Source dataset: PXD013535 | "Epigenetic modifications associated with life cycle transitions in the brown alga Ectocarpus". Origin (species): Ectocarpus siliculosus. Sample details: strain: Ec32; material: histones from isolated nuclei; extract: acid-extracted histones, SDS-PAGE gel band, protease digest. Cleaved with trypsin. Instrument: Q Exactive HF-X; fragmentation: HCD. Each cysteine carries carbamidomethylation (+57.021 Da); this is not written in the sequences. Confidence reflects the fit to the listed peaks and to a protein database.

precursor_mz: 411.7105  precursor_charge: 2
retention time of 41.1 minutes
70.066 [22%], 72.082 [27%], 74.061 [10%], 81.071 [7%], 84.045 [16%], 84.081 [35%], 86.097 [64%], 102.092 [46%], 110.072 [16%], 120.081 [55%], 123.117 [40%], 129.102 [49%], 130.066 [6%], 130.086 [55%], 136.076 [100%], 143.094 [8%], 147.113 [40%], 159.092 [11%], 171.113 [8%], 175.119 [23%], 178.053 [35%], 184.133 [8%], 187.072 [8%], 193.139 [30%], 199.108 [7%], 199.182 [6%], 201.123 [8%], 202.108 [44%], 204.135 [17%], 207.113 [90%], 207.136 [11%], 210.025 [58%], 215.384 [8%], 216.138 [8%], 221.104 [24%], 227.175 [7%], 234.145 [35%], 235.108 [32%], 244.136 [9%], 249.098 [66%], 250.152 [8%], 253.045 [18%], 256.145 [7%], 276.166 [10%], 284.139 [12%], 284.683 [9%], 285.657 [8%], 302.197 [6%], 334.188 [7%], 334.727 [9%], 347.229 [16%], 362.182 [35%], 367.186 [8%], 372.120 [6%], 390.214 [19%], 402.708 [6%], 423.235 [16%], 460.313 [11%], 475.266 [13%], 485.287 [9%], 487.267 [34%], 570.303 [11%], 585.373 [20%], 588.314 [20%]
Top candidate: AYTPWGK (99%)
Modifications: none | Molecular formula: C40H55N9O10 | Calculated monoisotopic mass: 821.4072 Da | Backbone bonds with an ion: 5 of 6 | Observed mass: 821.406 Da | Residues the ladder does not order: A1-Y2
What each peak is: 147.113 -> y1, 204.135 -> y2, 390.214 -> y3, 487.267 -> y4, 244.136 -> y4 2+, 588.314 -> y5, 235.108 -> b2, 129.102 -> y1-H2O, 130.086 -> y1-NH3, 570.303 -> y5-H2O, 285.657 -> y5-H2O 2+, 367.186 -> y6-H2O 2+, 207.113 -> a2, 402.708 -> p-H2O 2+, 70.066 -> imm(P), 74.061 -> imm(T), 84.081 -> imm(K-NH3), 136.076 -> imm(Y), 159.092 -> imm(W)